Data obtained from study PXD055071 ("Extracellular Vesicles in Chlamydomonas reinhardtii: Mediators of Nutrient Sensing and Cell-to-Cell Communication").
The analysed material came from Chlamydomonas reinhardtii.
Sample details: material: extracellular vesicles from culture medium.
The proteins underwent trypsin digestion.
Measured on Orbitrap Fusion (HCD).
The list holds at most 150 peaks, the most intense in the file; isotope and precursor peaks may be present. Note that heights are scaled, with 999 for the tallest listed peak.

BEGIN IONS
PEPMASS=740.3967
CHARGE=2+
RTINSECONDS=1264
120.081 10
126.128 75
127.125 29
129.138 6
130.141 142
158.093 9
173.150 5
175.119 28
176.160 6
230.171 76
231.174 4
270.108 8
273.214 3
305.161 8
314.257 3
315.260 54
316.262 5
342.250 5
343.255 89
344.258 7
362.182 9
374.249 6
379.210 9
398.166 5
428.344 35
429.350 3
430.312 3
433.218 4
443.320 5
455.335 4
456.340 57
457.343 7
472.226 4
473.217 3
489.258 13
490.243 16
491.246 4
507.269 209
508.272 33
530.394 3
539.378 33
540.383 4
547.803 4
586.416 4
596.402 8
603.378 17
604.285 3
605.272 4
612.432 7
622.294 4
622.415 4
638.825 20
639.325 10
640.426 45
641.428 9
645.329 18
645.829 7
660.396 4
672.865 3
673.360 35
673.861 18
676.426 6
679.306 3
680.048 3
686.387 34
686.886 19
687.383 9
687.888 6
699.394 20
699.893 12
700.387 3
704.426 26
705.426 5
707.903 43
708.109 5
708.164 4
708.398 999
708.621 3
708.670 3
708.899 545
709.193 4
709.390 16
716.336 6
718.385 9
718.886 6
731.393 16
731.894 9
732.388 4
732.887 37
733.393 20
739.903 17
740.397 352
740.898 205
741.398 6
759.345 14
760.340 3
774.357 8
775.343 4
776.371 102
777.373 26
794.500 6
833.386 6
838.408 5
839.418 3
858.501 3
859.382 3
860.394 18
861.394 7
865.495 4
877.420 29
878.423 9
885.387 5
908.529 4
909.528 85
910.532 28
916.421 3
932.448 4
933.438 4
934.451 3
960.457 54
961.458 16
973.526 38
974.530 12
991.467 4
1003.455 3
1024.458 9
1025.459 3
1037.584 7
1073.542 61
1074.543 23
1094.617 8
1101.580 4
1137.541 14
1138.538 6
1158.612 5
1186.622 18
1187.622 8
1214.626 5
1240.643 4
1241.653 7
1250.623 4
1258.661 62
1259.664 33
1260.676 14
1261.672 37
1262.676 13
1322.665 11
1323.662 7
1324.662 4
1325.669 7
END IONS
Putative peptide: [TMT6plex]-LLM[Oxidation]TPGDQGFR
Certainty: 0.99
Modified residues: a TMT 6/10/11-plex tag on the N-terminus and oxidation on M3
Precursor mass error: +2.3 ppm
Explained intensity: 83%
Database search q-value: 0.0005
Residues the ladder does not order: P5-G6
Peaks accounted for:
120.08,Imm-F
126.13,reporter
127.13,reporter
129.14,reporter
130.14,reporter
158.09,y1-NH3
175.12,y1
230.17,whole tag
231.17,whole tag isotope
270.11,int PGD
305.16,y2-NH3
315.26,a1
316.26,a1 isotope
343.26,b1
344.26,b1 isotope
362.18,y3-NH3
379.21,y3
398.17,int PGDQ
428.34,a2
429.35,a2 isotope
456.34,b2
457.34,b2 isotope
489.26,y4-H2O
490.24,y4-NH3
491.25,y4-NH3 isotope
507.27,y4
508.27,y4 isotope
539.38,b3-CH4SO
540.38,b3-CH4SO isotope
603.38,b3
604.29,y5-H2O
605.27,y5-NH3
622.29,y5
640.43,b4-CH4SO
641.43,b4-CH4SO isotope
676.43,a4
704.43,b4
705.43,b4 isotope
708.40,precursor-CH4SO++
708.90,precursor-CH4SO++ isotope
731.39,precursor-H2O++
731.89,precursor-H2O++ isotope
740.40,precursor++
740.90,precursor++ isotope
741.40,precursor++ 2nd isotope
759.35,y7-NH3
776.37,y7
777.37,y7 isotope
794.50,b6-CH4SO
858.50,b6
860.39,y8-NH3
861.39,y8-NH3 isotope
877.42,y8
878.42,y8 isotope
909.53,b7-CH4SO
910.53,b7-CH4SO isotope
960.46,y9-CH4SO
961.46,y9-CH4SO isotope
973.53,b7
974.53,b7 isotope
1024.46,y9
1025.46,y9 isotope
1037.58,b8-CH4SO
1073.54,y10-CH4SO
1074.54,y10-CH4SO isotope
1101.58,b8
1137.54,y10
1138.54,y10 isotope
1158.61,b9